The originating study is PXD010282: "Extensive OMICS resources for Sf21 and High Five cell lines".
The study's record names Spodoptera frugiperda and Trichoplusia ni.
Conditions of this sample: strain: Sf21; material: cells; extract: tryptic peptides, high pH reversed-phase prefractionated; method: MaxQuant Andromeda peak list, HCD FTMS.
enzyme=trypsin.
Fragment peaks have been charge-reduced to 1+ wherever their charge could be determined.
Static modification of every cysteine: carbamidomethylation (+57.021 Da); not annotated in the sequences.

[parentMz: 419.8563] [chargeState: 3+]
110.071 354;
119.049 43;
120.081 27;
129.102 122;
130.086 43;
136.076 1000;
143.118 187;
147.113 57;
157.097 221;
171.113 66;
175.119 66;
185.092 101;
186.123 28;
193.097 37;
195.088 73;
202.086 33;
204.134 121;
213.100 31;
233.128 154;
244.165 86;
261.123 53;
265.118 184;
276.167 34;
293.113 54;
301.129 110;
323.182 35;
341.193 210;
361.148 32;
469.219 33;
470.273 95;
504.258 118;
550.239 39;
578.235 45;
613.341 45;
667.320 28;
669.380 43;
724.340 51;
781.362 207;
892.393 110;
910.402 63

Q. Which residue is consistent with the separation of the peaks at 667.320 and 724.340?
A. With a residue mass of 57.021, glycine (G) matches the gap of 57.020.

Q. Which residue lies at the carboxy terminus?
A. Lysine, symbol K.

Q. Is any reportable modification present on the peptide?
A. No reportable modification.

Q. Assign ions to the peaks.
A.
136.076: immonium Y
110.071: immonium H
157.097: a_2+
341.193: y_3+
781.362: y_7+
265.118: int YE-CO
233.128: int PY-CO
129.102: y_1-H2O+
204.134: y_2+
504.258: y_4+
892.393: y_8-H2O+
301.129: int YH
185.092: b_2+
195.088: int HG
910.402: y_8+
147.113: y_1+
293.113: int YE
261.123: int PY
724.340: y_6+
130.086: y_1-NH3+
323.182: y_3-H2O+
186.123: y_2-H2O+
667.320: y_5+

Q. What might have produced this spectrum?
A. SPYEGGYYHGK
Chance of being right: 99%